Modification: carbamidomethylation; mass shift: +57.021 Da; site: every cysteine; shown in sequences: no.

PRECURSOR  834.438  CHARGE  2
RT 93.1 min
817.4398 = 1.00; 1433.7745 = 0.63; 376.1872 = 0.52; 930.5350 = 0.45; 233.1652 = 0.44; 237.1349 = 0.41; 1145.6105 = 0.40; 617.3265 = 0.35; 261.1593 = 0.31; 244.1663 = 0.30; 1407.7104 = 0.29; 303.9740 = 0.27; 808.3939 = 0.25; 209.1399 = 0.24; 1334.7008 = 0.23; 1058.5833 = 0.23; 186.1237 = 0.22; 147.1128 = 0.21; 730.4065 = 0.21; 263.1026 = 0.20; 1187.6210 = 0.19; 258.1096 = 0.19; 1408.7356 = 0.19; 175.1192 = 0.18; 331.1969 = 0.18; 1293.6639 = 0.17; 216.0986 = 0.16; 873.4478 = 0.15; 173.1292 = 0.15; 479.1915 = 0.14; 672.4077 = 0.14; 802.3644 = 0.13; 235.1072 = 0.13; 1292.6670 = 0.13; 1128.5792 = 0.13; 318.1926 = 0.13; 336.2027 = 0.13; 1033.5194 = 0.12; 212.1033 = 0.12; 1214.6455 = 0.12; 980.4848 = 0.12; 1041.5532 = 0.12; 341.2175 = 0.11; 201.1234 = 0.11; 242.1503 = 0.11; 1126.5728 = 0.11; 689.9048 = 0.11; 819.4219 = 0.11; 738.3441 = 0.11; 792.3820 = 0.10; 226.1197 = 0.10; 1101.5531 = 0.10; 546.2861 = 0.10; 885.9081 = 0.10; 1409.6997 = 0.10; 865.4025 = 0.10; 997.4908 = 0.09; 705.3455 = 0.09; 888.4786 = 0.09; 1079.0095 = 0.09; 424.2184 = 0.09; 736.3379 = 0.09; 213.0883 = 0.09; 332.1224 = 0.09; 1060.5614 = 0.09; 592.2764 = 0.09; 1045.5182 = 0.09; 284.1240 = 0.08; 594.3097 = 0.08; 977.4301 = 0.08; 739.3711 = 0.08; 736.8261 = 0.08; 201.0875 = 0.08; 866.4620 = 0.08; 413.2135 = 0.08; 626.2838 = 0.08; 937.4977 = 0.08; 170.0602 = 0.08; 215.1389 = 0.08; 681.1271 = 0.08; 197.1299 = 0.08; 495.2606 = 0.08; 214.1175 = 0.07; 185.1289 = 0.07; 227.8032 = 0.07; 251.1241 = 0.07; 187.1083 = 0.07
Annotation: 147.11 y1 +K, 244.17 y2 +P, 331.20 y3 +S, 546.29 y5 +NT, 617.33 y6 +A, 730.41 y7 +L, 817.44 y8 +S, 930.54 y9 +L, 1058.58 y10 +Q, 1145.61 y11 +S, 1292.67 y12 +F, 1407.71 y13 +D, 261.16 b2 +IF, 376.19 b3 +D, 738.34 b6 +FSQ, 1041.55 y10-17, 1128.58 y11-17, 592.28 b5-18, 1033.52 b9-18, 233.17 a2, 1293.66 y12+i
Likeliest peptide: IFDFSQLSLANTSPK, 99%
Modified residues: none
Formula: C76H118N18O24
Calculated mass: 1666.8566 Da
Matched intensity: 41%
Source protein: Crystallin beta-gamma domain containing 3 (CRYBG3, G3MZ11)
Protein positions: 961-975
Measured neutral mass: 1666.861 Da

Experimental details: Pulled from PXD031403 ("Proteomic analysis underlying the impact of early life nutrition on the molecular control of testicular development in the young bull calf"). This sample is of Bos taurus origin. The sample: material: testes parenchyma. Peptides were generated by digestion with trypsin. Run on Q Exactive, fragmented with HCD.